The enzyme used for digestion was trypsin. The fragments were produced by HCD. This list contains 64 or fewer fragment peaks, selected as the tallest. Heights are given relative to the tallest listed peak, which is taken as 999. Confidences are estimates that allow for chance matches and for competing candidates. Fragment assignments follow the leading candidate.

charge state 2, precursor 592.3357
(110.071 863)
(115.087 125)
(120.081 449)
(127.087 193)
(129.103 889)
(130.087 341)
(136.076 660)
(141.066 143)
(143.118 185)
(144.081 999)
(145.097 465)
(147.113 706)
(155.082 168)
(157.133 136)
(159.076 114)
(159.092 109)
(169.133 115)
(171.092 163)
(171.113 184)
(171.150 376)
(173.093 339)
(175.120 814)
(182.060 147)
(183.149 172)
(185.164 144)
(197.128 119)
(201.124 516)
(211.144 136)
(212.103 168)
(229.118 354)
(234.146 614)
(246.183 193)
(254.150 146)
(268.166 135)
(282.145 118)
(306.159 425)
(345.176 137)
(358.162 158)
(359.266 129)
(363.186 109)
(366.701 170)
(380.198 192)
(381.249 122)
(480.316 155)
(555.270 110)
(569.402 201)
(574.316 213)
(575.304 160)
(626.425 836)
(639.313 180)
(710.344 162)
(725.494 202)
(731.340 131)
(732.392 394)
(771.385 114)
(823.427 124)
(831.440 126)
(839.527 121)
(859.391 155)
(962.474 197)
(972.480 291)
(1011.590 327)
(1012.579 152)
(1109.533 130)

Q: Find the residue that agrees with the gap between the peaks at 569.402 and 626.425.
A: The difference is 57.023, which corresponds to glycine (G), residue mass 57.021.

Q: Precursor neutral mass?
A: Neutral mass: 1182.657 Da; formula: (m/z − 1.00728) × 2.

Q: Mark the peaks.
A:
147.113,y1
246.183,y2
359.266,y3
569.402,y5
626.425,y6
725.494,y7
839.527,y8
1011.590,y10
173.093,b2
129.103,y1-H2O
130.087,y1-NH3
155.082,b2-H2O
212.103,b3-H2O
145.097,a2
254.150,internal-VGP
268.166,internal-GPL
381.249,internal-GPLL

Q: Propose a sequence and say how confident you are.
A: ATGDNVGPLLVK
Probability: 0.99

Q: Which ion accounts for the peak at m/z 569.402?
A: m/z 569.402 is due to y5, that is, the last 5 residues (PLLVK), charge 1+.

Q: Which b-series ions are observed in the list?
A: b2.

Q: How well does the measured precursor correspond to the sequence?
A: The error is -3.4 ppm, given a calculated m/z of 592.3377.

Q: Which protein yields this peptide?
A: Iron-binding zinc finger CDGSH type domain-containing protein (A0A3B6LQ59), residues 186 to 197 (other genes whose proteins hold it: 2).